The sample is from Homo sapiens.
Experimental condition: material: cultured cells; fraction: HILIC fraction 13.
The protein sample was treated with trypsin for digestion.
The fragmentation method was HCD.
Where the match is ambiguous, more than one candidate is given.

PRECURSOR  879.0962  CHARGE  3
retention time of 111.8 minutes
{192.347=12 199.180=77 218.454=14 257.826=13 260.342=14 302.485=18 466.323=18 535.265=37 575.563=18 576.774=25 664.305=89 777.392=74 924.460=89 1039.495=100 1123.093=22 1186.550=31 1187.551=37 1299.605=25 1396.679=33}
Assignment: LLKETEDGHESPLFDFIESC(cam)LR
P(correct): 0.90
Other contenders: -
PTMs: carbamidomethylation on C20
Matched intensity: 79%
Backbone bonds with an ion: 8 of 21
Organism: Homo sapiens
Matched peaks: a2 199.18; y4 535.27; b10^2 576.77; y5 664.31; y6 777.39; y7 924.46; y8 1039.50; y9 1186.55; y9 M+1 1187.55; y11 1396.68